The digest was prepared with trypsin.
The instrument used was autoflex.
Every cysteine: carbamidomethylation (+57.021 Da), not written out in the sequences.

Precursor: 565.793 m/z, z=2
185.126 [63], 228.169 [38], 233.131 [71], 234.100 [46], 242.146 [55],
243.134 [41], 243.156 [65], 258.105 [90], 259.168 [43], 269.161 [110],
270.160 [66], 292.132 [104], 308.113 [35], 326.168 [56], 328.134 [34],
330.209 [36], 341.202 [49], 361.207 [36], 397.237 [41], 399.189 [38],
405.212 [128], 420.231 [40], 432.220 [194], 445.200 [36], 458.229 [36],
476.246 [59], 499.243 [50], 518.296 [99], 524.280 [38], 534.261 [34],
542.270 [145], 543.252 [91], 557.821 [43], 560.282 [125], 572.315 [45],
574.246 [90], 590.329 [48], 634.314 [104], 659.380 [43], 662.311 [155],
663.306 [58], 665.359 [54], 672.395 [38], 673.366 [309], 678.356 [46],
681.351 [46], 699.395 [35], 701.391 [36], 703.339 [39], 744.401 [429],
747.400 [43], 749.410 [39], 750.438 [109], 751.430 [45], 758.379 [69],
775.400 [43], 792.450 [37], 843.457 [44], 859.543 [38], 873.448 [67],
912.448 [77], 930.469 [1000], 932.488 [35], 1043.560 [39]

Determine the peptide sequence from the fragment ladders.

For the precursor at m/z 565.793 in charge state 2+, the neutral mass is 1129.571 Da.

y ions in order from the C-terminus, measured from water plus a proton (19.018):
y2 269.161: +250.143 = maybe H + L/I; order not shown
y3 432.220: +163.059 = Y
y4 560.282: +128.062 = Q
y5 673.366: +113.084 = L/I
y6 744.401: +71.035 = A
y7 873.448: +129.047 = E
y8 930.469: +57.021 = G
y9 1043.560: +113.091 = L/I
Difference between MH+ and the last y ion: 87.02 = S

What the steps support is SLGEALQY[gap 250.143]; they leave the rest open. I and L are not distinguished.

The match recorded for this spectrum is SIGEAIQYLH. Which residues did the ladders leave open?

250.143: LH, 250.143 by calculation
Its calculated mass is 1129.577 Da, and the precursor gives 1129.571.

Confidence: 99%
Ions assigned: 269.161 (y(2)+), 432.220 (y(3)+), 560.282 (y(4)+), 673.366 (y(5)+), 744.401 (y(6)+), 873.448 (y(7)+), 930.469 (y(8)+), 1043.560 (y(9)+), 458.229 (b(5)+), 542.270 (y(4)-H2O+), 543.252 (y(4)-NH3+), 912.448 (y(8)-H2O+), 681.351 (b(7)-H2O+), 292.132 (internal QY), 405.212 (internal IQY), 518.296 (internal IQYL)